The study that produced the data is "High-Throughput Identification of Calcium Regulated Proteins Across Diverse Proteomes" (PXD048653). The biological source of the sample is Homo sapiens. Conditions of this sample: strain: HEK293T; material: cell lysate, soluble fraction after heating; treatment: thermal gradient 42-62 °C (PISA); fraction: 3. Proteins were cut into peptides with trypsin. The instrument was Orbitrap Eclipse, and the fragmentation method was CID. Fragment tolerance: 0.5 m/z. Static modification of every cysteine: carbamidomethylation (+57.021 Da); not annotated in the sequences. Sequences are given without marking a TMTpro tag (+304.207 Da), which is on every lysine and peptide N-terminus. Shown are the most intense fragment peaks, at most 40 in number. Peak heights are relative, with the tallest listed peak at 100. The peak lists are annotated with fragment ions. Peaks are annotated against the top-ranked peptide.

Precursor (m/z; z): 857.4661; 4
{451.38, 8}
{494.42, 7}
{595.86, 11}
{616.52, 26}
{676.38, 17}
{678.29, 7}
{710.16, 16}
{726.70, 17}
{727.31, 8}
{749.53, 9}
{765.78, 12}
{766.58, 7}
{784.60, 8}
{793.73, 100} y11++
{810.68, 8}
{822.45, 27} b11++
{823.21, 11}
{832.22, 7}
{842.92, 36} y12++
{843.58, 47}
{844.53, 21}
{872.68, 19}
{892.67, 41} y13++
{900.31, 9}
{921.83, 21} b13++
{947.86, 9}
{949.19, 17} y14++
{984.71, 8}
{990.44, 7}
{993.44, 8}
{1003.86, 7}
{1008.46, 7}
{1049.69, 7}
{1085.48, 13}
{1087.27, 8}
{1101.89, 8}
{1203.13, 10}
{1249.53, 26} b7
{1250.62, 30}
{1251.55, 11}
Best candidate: YELCDTYPALLVVPANIPDEELKR - 90%
Modifications: only the fixed ones
Intensity explained: 40%
Backbone bonds with an ion: 5 of 23
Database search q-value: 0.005
From protein: Phosphatidylinositol-3,5-bisphosphate 3-phosphatase MTMR2 (MTMR2, Q13614)
Position in protein: 234-257
Species: Homo sapiens
Observed mass: 3425.835 Da